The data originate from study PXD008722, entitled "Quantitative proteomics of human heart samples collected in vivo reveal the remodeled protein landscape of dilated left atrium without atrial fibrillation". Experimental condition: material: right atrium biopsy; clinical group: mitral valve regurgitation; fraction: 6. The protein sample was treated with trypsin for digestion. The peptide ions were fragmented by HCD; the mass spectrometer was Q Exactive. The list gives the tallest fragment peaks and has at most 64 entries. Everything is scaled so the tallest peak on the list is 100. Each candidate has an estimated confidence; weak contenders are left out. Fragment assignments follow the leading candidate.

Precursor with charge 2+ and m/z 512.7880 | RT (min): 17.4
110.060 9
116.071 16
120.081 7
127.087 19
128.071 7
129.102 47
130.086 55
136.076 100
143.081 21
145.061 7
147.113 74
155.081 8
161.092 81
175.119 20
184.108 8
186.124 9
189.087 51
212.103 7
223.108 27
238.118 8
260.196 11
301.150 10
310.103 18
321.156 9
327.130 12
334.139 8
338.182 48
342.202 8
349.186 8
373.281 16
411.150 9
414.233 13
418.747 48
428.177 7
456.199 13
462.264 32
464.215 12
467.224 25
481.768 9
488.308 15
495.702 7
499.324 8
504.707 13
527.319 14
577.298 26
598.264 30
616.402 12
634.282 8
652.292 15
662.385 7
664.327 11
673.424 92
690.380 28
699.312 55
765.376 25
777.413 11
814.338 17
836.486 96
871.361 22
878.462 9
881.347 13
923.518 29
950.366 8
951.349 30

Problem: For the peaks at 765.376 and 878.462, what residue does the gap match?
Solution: Observed difference: 113.086. Matching residue: leucine or isoleucine (L/I). Residue mass: 113.084.

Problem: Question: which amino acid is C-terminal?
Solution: K (lysine).

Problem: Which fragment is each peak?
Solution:
147.113 → y1 +K
260.196 → y2 +I
373.281 → y3 +L
488.308 → y4 +D
616.402 → y5 +K
673.424 → y6 +G
836.486 → y7 +Y
418.747 → y7 2+
923.518 → y8 +S
462.264 → y8 2+
189.087 → b2 +TS
652.292 → b6
765.376 → b7 +L
878.462 → b8 +I
129.102 → y1-H2O
130.086 → y1-NH3
334.139 → b3-H2O
634.282 → b6-H2O
161.092 → a2
186.124 → int GK
301.150 → int GKD
342.202 → int DLI
349.186 → int YGK
414.233 → int GKDL
464.215 → int YGKD
136.076 → Imm-Y

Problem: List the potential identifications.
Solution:
1) TSYGKDLIK (confidence 0.99)

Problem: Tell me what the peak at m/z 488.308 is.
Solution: The peak at m/z 488.308 is y4: the last 4 residues (DLIK), charge 1+.

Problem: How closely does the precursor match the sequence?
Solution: The error is +1.4 ppm, given a calculated m/z of 512.7873.

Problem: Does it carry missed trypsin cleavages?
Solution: 1 missed: after K5.

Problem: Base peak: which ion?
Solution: m/z 136.076 is Imm-Y: the immonium ion of tyrosine.